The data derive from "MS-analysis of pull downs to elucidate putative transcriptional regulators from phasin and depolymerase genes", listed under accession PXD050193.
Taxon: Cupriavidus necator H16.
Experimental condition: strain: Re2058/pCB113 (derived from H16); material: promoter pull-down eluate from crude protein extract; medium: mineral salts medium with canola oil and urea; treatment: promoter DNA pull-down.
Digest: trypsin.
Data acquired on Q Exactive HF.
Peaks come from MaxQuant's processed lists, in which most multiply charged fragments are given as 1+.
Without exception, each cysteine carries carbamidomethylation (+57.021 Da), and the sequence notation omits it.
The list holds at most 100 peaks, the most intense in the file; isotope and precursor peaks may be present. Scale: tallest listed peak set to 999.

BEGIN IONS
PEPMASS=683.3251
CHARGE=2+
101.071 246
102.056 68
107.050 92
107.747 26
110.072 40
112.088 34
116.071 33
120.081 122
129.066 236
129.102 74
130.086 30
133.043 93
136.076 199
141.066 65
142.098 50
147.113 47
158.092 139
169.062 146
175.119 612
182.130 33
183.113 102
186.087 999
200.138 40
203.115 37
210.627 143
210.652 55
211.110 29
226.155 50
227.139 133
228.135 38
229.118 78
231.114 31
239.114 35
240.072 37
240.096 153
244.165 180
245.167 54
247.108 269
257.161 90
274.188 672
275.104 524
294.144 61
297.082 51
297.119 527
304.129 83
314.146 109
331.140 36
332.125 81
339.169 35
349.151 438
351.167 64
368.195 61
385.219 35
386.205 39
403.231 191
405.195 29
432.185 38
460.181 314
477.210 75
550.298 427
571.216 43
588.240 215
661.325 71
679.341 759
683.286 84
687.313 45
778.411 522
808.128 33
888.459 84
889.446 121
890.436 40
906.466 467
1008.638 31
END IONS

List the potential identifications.
[-17.0265]-QYGQQVEFEVR (prob. 99%)

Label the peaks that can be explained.
Imm-Q 101.071 | Imm-E 102.056 | Imm-R-17 112.088 | Imm-F 120.081 | Imm-Y 136.076 | y1-17 158.092 | y1 175.119 | GQ internal 186.087 | QV-28 internal 200.138 | VE-18 internal 211.110 | QV internal 228.135 | VE internal 229.118 | a2 247.108 | y2-17 257.161 | y2 274.188 | b2 275.104 | a3 304.129 | GQQ internal 314.146 | b3 332.125 | YGQ internal 349.151 | y3-18 385.219 | y3-17 386.205 | y3 403.231 | a4 432.185 | b4 460.181 | YGQQ internal 477.210 | y4 550.298 | b5-17 571.216 | b5 588.240 | y5-18 661.325 | y5 679.341 | b6 687.313 | y6 778.411 | y7-18 888.459 | y7-17 889.446 | y7 906.466